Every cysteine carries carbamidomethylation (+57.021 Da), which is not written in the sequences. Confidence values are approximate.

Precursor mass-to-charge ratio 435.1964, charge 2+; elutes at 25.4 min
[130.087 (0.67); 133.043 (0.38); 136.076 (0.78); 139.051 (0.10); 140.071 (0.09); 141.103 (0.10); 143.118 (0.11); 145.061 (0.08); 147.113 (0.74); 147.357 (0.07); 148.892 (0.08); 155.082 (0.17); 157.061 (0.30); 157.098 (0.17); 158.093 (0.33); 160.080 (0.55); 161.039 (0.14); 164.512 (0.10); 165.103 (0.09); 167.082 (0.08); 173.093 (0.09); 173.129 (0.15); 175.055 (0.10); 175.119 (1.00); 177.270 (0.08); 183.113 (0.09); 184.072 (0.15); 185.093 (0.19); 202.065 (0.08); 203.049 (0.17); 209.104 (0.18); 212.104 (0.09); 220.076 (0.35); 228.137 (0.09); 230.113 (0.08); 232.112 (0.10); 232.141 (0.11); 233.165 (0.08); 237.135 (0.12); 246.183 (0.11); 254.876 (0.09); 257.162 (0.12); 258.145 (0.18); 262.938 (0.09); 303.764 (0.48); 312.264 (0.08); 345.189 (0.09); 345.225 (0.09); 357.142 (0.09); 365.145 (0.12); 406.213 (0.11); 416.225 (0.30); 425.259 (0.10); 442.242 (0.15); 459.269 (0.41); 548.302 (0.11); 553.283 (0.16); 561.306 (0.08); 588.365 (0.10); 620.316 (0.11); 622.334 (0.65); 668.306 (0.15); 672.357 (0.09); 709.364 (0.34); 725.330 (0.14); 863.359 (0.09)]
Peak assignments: y1-NH3 = 130.087 | imm. C(cam) = 133.043 | b2 = 145.061 | y1 = 147.113 | b3-H2O = 184.072 | y2 = 246.183 | y3 = 406.213 | y4 = 553.283 | y5 = 668.306 | y6 = 725.330
Best candidate: GSGDFCVK - confident, 99%
Mods: only the fixed ones | Monoisotopic mass: 868.3749 Da | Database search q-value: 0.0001 | From protein: Adenosylhomocysteinase like 2 (AHCYL2, A0A3Q2HT50) | Organism: Equus caballus | Observed mass: 868.378 Da | Residues the ladder does not order: G1-S2

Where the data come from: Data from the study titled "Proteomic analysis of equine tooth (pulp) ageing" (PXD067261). The biological source of the sample is Equus caballus. Experimental condition: material: dental pulp of cheek tooth; extract: guanidine hydrochloride extract. The proteins were cleaved with trypsin. Spectra from Q Exactive HF.